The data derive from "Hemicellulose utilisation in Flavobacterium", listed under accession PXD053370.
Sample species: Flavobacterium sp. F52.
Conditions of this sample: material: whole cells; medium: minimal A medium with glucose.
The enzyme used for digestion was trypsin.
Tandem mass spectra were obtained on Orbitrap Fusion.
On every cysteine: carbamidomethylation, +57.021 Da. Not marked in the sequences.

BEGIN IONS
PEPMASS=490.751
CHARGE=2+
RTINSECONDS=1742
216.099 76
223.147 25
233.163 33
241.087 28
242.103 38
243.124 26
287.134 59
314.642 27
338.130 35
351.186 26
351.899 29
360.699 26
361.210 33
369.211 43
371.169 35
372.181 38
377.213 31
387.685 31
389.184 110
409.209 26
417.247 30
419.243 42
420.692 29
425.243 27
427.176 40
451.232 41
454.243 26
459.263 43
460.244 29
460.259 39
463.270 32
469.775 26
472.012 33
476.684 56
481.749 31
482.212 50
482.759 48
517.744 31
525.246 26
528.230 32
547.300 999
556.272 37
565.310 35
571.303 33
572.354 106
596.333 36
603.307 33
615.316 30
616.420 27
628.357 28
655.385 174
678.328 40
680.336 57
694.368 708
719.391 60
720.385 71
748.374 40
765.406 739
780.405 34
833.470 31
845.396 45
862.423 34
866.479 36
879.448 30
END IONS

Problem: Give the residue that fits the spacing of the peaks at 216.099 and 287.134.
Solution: Gap 71.035: alanine (A), residue mass 71.037.

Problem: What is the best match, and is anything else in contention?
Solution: TNAFGAIMR
Reliability: 0.99

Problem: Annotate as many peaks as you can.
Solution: y(5)+ = 547.300 | y(7)+ = 765.406 | y(6)+ = 694.368 | b(2)+ = 216.099 | b(3)+ = 287.134 | y(3)+ = 419.243 | y(7)-NH3+ = 748.374 | y(8)-NH3+ = 862.423 | parent-H2O++ = 481.749 | y(8)+ = 879.448

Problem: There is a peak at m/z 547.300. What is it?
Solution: m/z 547.300 = y(5)+; the last 5 residues (GAIMR), charge 1+.

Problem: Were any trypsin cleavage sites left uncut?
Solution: It has none.

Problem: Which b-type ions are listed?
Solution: b2 and b3.